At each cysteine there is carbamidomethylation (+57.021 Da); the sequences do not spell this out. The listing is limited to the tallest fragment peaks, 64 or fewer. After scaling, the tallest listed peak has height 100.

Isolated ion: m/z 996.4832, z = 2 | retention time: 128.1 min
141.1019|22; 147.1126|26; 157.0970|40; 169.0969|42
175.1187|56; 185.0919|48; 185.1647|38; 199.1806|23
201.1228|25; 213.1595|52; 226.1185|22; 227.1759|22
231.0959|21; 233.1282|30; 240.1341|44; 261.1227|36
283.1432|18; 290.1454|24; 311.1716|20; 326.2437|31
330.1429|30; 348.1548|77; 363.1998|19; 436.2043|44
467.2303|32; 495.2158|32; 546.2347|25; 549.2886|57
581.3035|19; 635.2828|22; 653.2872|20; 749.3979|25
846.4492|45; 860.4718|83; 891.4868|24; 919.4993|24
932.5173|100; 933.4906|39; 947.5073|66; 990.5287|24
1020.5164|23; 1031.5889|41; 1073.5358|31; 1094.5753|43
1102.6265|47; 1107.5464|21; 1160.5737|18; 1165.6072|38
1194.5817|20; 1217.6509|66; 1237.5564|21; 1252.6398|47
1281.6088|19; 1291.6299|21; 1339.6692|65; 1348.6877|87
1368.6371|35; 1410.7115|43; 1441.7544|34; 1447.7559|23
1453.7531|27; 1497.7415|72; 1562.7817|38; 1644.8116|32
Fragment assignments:
- 147.1126: y1 +K
- 436.2043: y4 +SSD
- 549.2886: y5 +L
- 860.4718: y8 +PTI
- 947.5073: y9 +S
- 1094.5753: y10 +F
- 1165.6072: y11 +A
- 1252.6398: y12 +S
- 1339.6692: y13 +S
- 1410.7115: y14 +A
- 1497.7415: y15 +S
- 1644.8116: y16 +F
- 185.0919: b2 +SP
- 348.1548: b3 +Y
- 653.2872: b6 +FSA
- 330.1429: b3-H2O
- 635.2828: b6-H2O
- 157.0970: a2
Ranking: {"SPYFSASSAFSPTILSSDK": "secure, 99%"}
Modified residues: none
Bonds covered: 13 of 18
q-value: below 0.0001
Species: Mus musculus
Residues whose order the peaks leave open: S1-P2, P12-I14, S16-D18
Probably co-isolated: TESIDVMDAVGSNIVVSTR (2+, m/z 997.00): y1 175.1187, b2 231.0959, y3 363.1998, y9 932.5173, y10 1031.5889, y11 1102.6265, y12 1217.6509, y13 1348.6877, y14 1447.7559, y15 1562.7817

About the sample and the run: The sample was sourced from Mus musculus. Sample details: genotype: wild type. Proteins were cut into peptides with trypsin. Mass spectrometer: Q Exactive Plus. Fragmentation method: HCD.